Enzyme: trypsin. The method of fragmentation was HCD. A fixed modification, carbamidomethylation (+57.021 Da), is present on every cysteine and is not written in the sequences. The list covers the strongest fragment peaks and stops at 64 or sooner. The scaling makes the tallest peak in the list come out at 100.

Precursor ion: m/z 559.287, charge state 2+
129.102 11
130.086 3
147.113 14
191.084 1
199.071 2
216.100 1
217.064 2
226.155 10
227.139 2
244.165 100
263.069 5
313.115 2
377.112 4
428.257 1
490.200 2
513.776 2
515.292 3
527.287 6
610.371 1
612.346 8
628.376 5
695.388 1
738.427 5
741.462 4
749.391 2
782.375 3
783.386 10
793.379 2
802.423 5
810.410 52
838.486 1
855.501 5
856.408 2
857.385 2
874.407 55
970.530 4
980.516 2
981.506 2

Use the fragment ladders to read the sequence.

In neutral form, the 2+ precursor at m/z 559.287 has a mass of 1116.559 Da.

y ions: C-terminus first, starting mass water plus a proton (19.018):
y1 147.113: +128.095 = K
y2 244.165: +97.052 = P
y4 515.292: +271.127 = a gap that could be D + R
y5 628.376: +113.084 = L/I
y6 741.462: +113.086 = L/I
y7 855.501: +114.039 = N
y8 970.530: +115.029 = D
From the final y ion to the full peptide (MH+): 147.04 = M(+15.99)

b series, reading in from the N-terminus, initial value a proton (1.007):
b2 263.069: +262.062 = a gap that could be D + M(+15.99), or M + M
b3 377.112: +114.043 = N
b4 490.200: +113.088 = L/I
b(n) 874.407: +384.207 = an unassigned stretch
Gap between the last b ion and the whole peptide (MH+, less water): 225.15 = a gap that could be K + P

Putting the steps together: M(ox)DNLL[gap 271.127]PK. This is not a full sequence. L = Leu or Ile.

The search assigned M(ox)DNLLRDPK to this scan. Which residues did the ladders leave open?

- RD: calculated 271.128, observed 271.127
Total: 1116.560 Da calculated, 1116.559 Da from the precursor.

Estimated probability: 99%
Annotated peaks: 147.113 is y1; 244.165 is y2; 515.292 is y4; 628.376 is y5; 741.462 is y6; 855.501 is y7; 428.257 is y7^2; 970.530 is y8; 263.069 is b2; 377.112 is b3; 490.200 is b4; 874.407 is b7; 129.102 is y1-18; 130.086 is y1-17; 226.155 is y2-18; 227.139 is y2-17; 610.371 is y5-18; 199.071 is b2-64; 313.115 is b3-64; 810.410 is b7-64; 857.385 is b7-17; 527.287 is precursor-64^2